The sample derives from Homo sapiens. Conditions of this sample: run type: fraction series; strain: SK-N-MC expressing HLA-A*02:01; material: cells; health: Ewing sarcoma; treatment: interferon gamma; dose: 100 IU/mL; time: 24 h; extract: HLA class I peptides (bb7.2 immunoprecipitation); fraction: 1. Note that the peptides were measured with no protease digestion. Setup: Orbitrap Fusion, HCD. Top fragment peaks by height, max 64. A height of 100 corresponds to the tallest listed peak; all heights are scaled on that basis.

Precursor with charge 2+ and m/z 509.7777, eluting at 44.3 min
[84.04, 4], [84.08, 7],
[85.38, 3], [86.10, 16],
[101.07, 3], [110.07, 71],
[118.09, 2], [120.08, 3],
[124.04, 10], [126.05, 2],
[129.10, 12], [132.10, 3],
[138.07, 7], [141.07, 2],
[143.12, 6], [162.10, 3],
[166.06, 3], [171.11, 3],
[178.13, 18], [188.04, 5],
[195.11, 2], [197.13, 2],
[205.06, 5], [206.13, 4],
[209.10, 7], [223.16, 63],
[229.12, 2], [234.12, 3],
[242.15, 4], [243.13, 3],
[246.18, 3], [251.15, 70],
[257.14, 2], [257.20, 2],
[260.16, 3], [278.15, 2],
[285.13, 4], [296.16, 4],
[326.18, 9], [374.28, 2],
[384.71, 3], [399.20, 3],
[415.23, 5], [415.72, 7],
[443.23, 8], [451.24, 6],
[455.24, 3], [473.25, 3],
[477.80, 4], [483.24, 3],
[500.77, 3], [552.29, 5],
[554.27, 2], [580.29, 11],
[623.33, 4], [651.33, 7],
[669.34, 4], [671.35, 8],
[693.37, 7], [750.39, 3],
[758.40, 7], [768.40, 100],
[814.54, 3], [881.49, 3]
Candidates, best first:
1. HLPPTFHAV (prob. 0.99)
PTMs: none
Elemental formula: C49H71N13O11
Precursor error: +1.2 ppm
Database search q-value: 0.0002
Measured neutral mass: 1017.541 Da
Residues whose order the peaks leave open: P4-T5
Peak labels:
[84.04, 4] "unknown", [84.08, 7] "unknown",
[85.38, 3] "unknown", [86.10, 16] "imm(L/I)",
[101.07, 3] "unknown", [110.07, 71] "imm(H)",
[118.09, 2] "y1", [120.08, 3] "imm(F)",
[124.04, 10] "unknown", [126.05, 2] "unknown",
[129.10, 12] "unknown", [132.10, 3] "unknown",
[138.07, 7] "unknown", [141.07, 2] "unknown",
[143.12, 6] "unknown", [162.10, 3] "unknown",
[166.06, 3] "unknown", [171.11, 3] "y2-H2O",
[178.13, 18] "unknown", [188.04, 5] "unknown",
[195.11, 2] "internal PP", [197.13, 2] "unknown",
[205.06, 5] "unknown", [206.13, 4] "unknown",
[209.10, 7] "internal HA", [223.16, 63] "a2",
[229.12, 2] "unknown", [234.12, 3] "unknown",
[242.15, 4] "unknown", [243.13, 3] "unknown",
[246.18, 3] "unknown", [251.15, 70] "b2",
[257.14, 2] "internal FH-CO", [257.20, 2] "unknown",
[260.16, 3] "unknown", [278.15, 2] "internal PPT-H2O",
[285.13, 4] "internal FH", [296.16, 4] "internal PPT",
[326.18, 9] "y3", [374.28, 2] "unknown",
[384.71, 3] "y7 2+", [399.20, 3] "unknown",
[415.23, 5] "unknown", [415.72, 7] "b7 2+",
[443.23, 8] "internal PPTF", [451.24, 6] "b8 2+",
[455.24, 3] "y4-H2O", [473.25, 3] "y4",
[477.80, 4] "unknown", [483.24, 3] "internal PTFH",
[500.77, 3] "prec-H2O 2+", [552.29, 5] "unknown",
[554.27, 2] "internal PTFHA", [580.29, 11] "internal PPTFH",
[623.33, 4] "unknown", [651.33, 7] "internal PPTFHA",
[669.34, 4] "unknown", [671.35, 8] "y6",
[693.37, 7] "b6", [750.39, 3] "y7-H2O",
[758.40, 7] "unknown", [768.40, 100] "y7",
[814.54, 3] "unknown", [881.49, 3] "y8"